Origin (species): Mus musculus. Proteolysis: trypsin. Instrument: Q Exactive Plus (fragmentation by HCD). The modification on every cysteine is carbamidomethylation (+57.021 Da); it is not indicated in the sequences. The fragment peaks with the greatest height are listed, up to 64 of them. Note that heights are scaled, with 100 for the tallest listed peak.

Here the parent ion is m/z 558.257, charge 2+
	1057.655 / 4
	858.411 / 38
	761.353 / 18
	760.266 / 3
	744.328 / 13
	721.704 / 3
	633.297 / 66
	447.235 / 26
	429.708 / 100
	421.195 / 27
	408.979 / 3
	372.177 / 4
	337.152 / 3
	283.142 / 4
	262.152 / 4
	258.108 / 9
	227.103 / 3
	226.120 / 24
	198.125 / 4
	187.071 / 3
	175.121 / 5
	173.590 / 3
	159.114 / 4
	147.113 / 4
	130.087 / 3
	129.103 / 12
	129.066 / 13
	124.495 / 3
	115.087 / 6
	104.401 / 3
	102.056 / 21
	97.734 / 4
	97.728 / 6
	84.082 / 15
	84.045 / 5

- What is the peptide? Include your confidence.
  * AGEPQGEGQSR 0.99

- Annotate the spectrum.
  84.05 [immonium E-H2O]; 102.06 [immonium E]; 129.07 [b(2)]; 175.12 [y(1)]; 187.07 [internal GE]; 198.13 [internal PQ-CO]; 226.12 [internal PQ]; 227.10 [internal EP]; 258.11 [b(3)]; 262.15 [y(2)]; 283.14 [internal PQG]; 337.15 [b(4)-H2O]; 372.18 [y(7)-H2O 2+]; 421.20 [y(8)-NH3 2+]; 429.71 [y(8) 2+]; 447.24 [y(4)]; 633.30 [y(6)]; 744.33 [y(7)-NH3]; 761.35 [y(7)]; 858.41 [y(8)]